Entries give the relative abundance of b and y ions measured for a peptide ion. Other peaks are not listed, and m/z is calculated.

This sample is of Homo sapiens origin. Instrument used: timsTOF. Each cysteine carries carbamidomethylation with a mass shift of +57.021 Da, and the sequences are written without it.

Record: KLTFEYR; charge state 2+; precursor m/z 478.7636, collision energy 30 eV
<pre>
(242.186, 8%) "b2"
(338.182, 64%) "y2"
(343.234, 27%) "b3"
(467.225, 10%) "y3"
(614.293, 38%) "y4"
(619.345, 23%) "b5"
(715.341, 100%) "y5"
(782.408, 8%) "b6"
(828.425, 73%) "y6"
</pre>

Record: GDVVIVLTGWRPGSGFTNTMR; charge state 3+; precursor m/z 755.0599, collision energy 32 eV
<pre>
(272.124, 41%) "b3"
(306.159, 4%) "y2"
(371.193, 32%) "b4"
(385.187, 5%) "y6++"
(407.207, 5%) "y3"
(484.277, 61%) "b5"
(521.250, 8%) "y4"
(534.251, 15%) "y10++"
(583.345, 51%) "b6"
(598.843, 10%) "b11++"
(612.301, 9%) "y11++"
(622.298, 16%) "y5"
(696.429, 44%) "b7"
(705.341, 28%) "y12++"
(733.852, 84%) "y13++"
(784.375, 100%) "y14++"
(797.477, 20%) "b8"
(826.388, 5%) "y7"
(840.917, 68%) "y15++"
(854.498, 3%) "b9"
(890.452, 64%) "y16++"
(913.420, 3%) "y8"
(928.986, 6%) "b18++"
(946.994, 78%) "y17++"
(970.441, 6%) "y9"
(996.528, 26%) "y18++"
(1040.578, 5%) "b10"
(1046.062, 8%) "y19++"
(1067.494, 12%) "y10"
(1196.679, 4%) "b11"
</pre>

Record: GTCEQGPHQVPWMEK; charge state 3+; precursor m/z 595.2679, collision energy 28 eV
<pre>
(319.107, 72%) "b3"
(407.196, 46%) "y3"
(527.761, 100%) "y8++"
(576.287, 73%) "y9++"
(593.275, 69%) "y4"
(596.264, 72%) "b11++"
(604.798, 85%) "y10++"
(668.827, 80%) "y11++"
(690.328, 54%) "y5"
(733.348, 55%) "y12++"
(789.396, 91%) "y6"
(813.364, 79%) "y13++"
(917.455, 36%) "y7"
(1151.567, 24%) "y9"
</pre>

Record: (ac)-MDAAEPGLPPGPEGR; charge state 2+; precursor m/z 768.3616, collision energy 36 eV
<pre>
(360.122, 29%) "b3"
(431.159, 58%) "b4"
(560.202, 35%) "b5"
(612.310, 34%) "y6"
(657.255, 38%) "b6"
(709.363, 100%) "y7"
(714.276, 31%) "b7"
(822.447, 68%) "y8"
(976.521, 45%) "y10"
(1105.564, 31%) "y11"
</pre>

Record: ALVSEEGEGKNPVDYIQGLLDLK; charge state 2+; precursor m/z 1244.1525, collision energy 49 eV
<pre>
(601.392, 100%) "y5"
(658.413, 56%) "y6"
(686.336, 58%) "b7"
(786.472, 66%) "y7"
(815.378, 55%) "b8"
(1062.619, 75%) "y9"
(1373.767, 73%) "y12"
(1425.686, 35%) "b14"
</pre>

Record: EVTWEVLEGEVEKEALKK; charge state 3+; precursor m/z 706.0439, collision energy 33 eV
<pre>
(229.118, 31%) "b2"
(275.208, 20%) "y2"
(330.166, 29%) "b3"
(388.292, 9%) "y3"
(459.329, 23%) "y4"
(472.792, 39%) "y8++"
(516.245, 18%) "b4"
(537.314, 27%) "y9++"
(565.824, 55%) "y10++"
(588.372, 32%) "y5"
(630.346, 81%) "y11++"
(645.288, 22%) "b5"
(686.888, 36%) "y12++"
(716.466, 27%) "y6"
(736.422, 80%) "y13++"
(744.356, 23%) "b6"
(800.943, 100%) "y14++"
(845.509, 18%) "y7"
(857.440, 10%) "b7"
(893.983, 44%) "y15++"
(944.507, 36%) "y16++"
(944.578, 20%) "y8"
(994.041, 14%) "y17++"
(1073.620, 30%) "y9"
(1259.684, 14%) "y11"
(1372.768, 41%) "y12"
</pre>